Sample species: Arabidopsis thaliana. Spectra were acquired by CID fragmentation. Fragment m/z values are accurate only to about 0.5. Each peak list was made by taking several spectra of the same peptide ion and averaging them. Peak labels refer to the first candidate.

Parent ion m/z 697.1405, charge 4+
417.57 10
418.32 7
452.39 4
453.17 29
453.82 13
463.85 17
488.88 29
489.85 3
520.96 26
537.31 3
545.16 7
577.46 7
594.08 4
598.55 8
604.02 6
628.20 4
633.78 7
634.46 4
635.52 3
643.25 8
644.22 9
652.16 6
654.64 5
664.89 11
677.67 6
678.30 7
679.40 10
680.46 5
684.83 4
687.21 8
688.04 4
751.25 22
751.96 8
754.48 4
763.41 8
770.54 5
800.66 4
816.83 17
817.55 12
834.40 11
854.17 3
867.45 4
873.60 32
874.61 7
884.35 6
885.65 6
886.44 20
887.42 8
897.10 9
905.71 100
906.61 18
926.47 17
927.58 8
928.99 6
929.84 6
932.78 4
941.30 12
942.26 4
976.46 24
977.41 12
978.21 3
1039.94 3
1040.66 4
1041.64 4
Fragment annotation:
644.22: y5
926.47: y8
463.85: y8(2+)
1040.66: y9
520.96: y9(2+)
905.71: y16(2+)
941.30: y17(2+)
763.41: b4
834.40: b5
976.46: b7
488.88: b7(2+)
816.83: b13(2+)
873.60: b14(2+)
751.25: y13(2+) or b12-18(2+)
927.58: y8 iso1
977.41: b7 iso1
Assignment: (itraq8)-SLEEAAAPLVSFLLNPNAVQELR - high
Modifications: an iTRAQ 8-plex tag on the N-terminus | Elemental formula: C118[13C]7H205N32[15N]O38 | Calculated mass: 2784.5328 Da | Cleavages seen: 8 of 22 | From protein: Eukaryotic translation initiation factor 3 subunit E (TIF3E1, Q9C5Z3) | Residues: 88-110 | Residues whose order the peaks leave open: S1-E4, P8-L13, P16-A18, V19-R23